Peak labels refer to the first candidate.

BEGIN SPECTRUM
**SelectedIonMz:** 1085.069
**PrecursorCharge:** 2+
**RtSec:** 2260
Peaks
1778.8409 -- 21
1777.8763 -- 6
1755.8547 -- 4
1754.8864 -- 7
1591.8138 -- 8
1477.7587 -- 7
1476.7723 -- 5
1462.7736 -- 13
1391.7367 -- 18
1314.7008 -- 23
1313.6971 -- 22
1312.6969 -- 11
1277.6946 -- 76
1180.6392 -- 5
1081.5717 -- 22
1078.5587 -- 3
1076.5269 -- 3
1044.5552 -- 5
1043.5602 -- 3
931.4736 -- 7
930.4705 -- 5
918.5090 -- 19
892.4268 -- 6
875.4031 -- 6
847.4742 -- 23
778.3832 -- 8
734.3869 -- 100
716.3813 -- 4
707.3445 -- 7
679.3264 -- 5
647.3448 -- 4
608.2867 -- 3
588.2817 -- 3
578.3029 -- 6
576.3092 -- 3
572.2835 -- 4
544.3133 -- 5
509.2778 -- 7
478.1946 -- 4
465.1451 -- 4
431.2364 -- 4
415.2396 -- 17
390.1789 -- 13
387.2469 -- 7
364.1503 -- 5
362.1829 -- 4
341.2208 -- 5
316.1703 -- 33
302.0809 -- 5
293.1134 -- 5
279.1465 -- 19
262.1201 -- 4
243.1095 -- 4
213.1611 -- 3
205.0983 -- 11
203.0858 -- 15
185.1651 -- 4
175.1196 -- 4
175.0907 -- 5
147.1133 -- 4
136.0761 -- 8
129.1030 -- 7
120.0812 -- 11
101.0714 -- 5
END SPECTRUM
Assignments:
mz,ion
147.1133,y1 +K
509.2778,y5
734.3869,y7 +PQ
847.4742,y8 +L
918.5090,y9 +A
1081.5717,y10 +Y
1180.6392,y11 +V
1277.6946,y12 +P
1391.7367,y13 +N
1462.7736,y14 +A
1591.8138,y15 +E
1754.8864,y16 +Y
203.0858,b2 +AM
316.1703,b3 +L
415.2396,b4 +V
578.3029,b5 +Y
707.3445,b6 +E
778.3832,b7 +A
892.4268,b8 +N
129.1030,y1-H2O
716.3813,y7-H2O
875.4031,b8-NH3
175.0907,a2
387.2469,a4
185.1651,LV-CO internal
213.1611,LV internal
293.1134,YE internal
364.1503,YEA internal
478.1946,YEAN internal
544.3133,PVYAL internal
588.2817,PQGSAF internal
101.0714,Q immonium
120.0812,F immonium
136.0761,Y immonium
Possible sequences:
1. AMLVYEANPVYALPQGSAFK	0.99
Modified residues: none | Formula: C101H153N23O28S | Bond coverage: 14 of 19 | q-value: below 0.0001 | Source protein: Menaquinone reductase, molybdopterin-binding-like subunit (qrcB, Q72E84) | Order taken from the database: A1-M2, P14-Q15, G16-F19

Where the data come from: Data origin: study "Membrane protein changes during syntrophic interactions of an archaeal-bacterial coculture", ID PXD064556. Species in the dataset: Nitratidesulfovibrio vulgaris str. Hildenborough and Methanococcus maripaludis S2. Experimental condition: material: whole cells; medium: CCMA medium, anaerobic, 37 °C; time: stationary phase. The enzyme used for digestion was trypsin. For these measurements the instrument was Orbitrap Exploris 480 and fragmentation was done by HCD.